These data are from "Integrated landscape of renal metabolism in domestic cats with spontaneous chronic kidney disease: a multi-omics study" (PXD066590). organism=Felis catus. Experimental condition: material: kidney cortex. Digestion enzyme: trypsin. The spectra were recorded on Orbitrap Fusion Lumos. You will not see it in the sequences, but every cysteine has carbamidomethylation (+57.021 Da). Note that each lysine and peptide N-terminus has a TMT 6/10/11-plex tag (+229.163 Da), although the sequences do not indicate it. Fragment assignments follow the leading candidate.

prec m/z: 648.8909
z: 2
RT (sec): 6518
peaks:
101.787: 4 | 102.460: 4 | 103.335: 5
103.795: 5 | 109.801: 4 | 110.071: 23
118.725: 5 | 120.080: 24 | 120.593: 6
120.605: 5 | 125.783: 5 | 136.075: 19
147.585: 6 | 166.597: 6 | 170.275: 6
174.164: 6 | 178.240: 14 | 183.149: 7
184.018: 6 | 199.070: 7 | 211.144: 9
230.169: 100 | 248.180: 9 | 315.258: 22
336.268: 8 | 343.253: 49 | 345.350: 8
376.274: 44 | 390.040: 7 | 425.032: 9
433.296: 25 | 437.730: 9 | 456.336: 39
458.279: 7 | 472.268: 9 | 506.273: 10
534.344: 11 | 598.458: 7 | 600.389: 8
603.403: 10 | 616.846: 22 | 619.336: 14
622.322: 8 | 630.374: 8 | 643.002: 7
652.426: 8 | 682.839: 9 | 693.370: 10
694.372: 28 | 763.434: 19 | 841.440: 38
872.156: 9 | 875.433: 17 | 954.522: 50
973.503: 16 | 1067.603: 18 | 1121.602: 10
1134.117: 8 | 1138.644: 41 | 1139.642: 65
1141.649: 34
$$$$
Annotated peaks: 120.080 is immonium F | 230.169 is tag ion | 315.258 is a1+ | 343.253 is b1+ | 376.274 is y1+ | 433.296 is y2+ | 456.336 is b2+ | 534.344 is y3+ | 603.403 is b3+ | 694.372 is y4+ | 763.434 is b4+ | 841.440 is y5+ | 954.522 is y6+
Best match: LLFCTGK
Match probability: 0.50
Also possible: LIFCTGK 0.50
Precursor neutral mass: 1295.767 Da